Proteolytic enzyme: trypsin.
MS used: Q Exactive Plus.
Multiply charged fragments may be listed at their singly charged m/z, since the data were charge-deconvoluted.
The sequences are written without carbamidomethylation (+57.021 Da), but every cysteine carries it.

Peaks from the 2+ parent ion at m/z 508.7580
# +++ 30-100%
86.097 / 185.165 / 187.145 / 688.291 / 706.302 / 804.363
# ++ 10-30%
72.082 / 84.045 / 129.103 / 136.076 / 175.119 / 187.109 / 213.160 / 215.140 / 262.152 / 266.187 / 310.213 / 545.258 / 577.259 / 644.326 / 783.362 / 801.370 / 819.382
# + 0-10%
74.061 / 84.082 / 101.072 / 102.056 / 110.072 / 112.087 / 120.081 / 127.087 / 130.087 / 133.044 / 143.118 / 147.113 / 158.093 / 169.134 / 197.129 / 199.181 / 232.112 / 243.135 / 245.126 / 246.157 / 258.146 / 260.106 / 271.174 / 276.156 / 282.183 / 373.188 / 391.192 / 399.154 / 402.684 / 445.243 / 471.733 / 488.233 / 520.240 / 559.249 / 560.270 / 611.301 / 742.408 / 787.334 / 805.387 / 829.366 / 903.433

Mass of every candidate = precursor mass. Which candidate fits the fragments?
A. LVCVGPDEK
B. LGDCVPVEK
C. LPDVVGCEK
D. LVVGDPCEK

LVCVGPDEK, labeled A.

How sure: 99%
Peak annotations: 86.10 immonium L/I, 185.17 a2, 804.36 y7, 72.08 immonium V, 545.26 y5, 129.10 y1-H2O, 84.05 immonium E-H2O, 644.33 y6, 213.16 b2, 84.08 immonium K-NH3, 133.04 immonium C(cam), 373.19 b3, 276.16 y2, 903.43 y8, 258.15 y2-H2O, 147.11 y1, 102.06 immonium E, 488.23 y4, 787.33 y7-NH3, 402.68 y7++, 130.09 y1-NH3, 399.15 internal-GPDE